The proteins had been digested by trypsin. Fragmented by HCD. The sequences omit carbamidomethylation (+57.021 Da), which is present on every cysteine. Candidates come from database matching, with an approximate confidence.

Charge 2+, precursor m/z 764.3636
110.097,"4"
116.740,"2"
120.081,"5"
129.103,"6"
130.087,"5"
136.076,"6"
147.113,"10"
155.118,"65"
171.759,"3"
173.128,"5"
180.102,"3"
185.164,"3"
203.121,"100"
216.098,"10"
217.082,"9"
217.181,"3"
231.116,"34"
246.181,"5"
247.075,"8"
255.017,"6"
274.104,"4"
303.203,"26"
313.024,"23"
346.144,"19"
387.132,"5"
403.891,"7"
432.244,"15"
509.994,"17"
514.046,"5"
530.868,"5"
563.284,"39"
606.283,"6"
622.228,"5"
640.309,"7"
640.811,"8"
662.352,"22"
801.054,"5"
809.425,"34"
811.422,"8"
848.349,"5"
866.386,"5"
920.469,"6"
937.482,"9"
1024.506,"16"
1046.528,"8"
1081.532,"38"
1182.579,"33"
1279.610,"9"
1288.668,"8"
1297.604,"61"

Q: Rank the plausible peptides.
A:
* VMN[+0.9840]TGSQFVMEGVK, 99%

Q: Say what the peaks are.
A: 120.081 = Imm-F | 129.103 = y1-H2O+ | 130.087 = y1-NH3+ | 147.113 = y1+ | 203.121 = a2+ | 216.098 = internal-SQ | 217.082 = internal-N[+0.9840]T | 231.116 = b2+ | 246.181 = y2+ | 247.075 = internal-MN[+0.9840] | 274.104 = internal-N[+0.9840]TG | 303.203 = y3+ | 346.144 = b3+ | 432.244 = y4+ | 563.284 = y5+ | 640.309 = y12-H2O++ | 640.811 = y12-H2O++ 13C | 662.352 = y6+ | 809.425 = y7+ | 848.349 = b8-H2O+ | 937.482 = y8+ | 1024.506 = y9+ | 1081.532 = y10+ | 1182.579 = y11+ | 1279.610 = y12-H2O+ | 1297.604 = y12+

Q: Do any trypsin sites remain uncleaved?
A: The peptide contains none.

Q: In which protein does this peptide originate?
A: Sec1 family domain-containing protein 1 (SCFD1, Q8WVM8), residues 523 to 536.

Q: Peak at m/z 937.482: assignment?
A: The peak at m/z 937.482 comes from y8+, that is, the last 8 residues (QFVMEGVK), charge 1+.

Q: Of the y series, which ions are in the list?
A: y1, y2, y3, y4, y5, y6, y7, y8, y9, y10, y11 and y12.